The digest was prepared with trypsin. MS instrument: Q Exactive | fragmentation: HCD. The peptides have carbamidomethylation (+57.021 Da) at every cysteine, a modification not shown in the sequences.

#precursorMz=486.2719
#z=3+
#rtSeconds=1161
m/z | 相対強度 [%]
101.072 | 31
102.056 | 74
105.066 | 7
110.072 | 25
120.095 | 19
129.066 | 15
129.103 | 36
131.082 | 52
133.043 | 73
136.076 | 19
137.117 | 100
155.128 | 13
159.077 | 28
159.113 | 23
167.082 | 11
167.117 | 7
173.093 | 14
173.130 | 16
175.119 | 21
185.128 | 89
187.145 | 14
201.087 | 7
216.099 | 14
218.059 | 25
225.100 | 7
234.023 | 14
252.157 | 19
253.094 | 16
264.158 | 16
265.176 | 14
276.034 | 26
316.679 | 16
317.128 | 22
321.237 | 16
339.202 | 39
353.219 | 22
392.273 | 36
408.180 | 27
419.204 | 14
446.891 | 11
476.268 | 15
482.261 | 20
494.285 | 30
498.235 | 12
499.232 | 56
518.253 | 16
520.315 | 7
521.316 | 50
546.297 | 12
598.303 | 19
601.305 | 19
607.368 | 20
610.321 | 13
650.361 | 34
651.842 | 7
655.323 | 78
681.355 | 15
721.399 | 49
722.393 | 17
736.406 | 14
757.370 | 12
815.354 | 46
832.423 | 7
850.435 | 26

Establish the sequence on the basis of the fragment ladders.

At charge 3+, a precursor m/z of 486.2719 gives a neutral mass of 1455.794 Da.

Starting from water plus a proton (19.018), the y series reads from the C-terminus:
y1 185.128: +166.110 = R(+10.01)
y2 321.237: +136.109 = K(+8.01)
y3 392.273: +71.036 = A
y4 521.316: +129.043 = E
y5 650.361: +129.045 = E
y6 721.399: +71.038 = A
y7 850.435: +129.036 = E
Final y -> MH+: 606.37 = a gap of unknown composition

Start at 1.007 (a proton) and follow the b series from the N-terminus:
b ion 265.176: +264.169 = a gap of unknown composition
b ion 494.285: +229.109 = possibly Q + T (order not shown)
b ion 607.368: +113.083 = L/I
b ion 736.406: +129.038 = E

Together the steps give (264.169 Da)(229.109 Da)LEAEEAK(+8.01)R(+10.01), with each open stretch written as its mass. L = Leu or Ile.

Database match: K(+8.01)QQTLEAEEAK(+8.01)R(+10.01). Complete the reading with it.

264.169: K(+8.01)Q, 264.168 by calculation
229.109: QT, 229.106 by calculation
Whole peptide: calculated 1455.789 Da, measured 1455.794.

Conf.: confident
Peak assignments: 101.07: immonium Q, 102.06: immonium E, 167.12: y1-H2O+, 185.13: y1+, 252.16: y4-H2O++, 265.18: b2+, 316.68: y5-H2O++, 321.24: y2+, 392.27: y3+, 476.27: b4-H2O+, 482.26: y8++, 494.29: b4+, 521.32: y4+, 607.37: b5+, 650.36: y5+, 651.84: y11-H2O++, 721.40: y6+, 736.41: b6+, 832.42: y7-H2O+, 850.44: y7+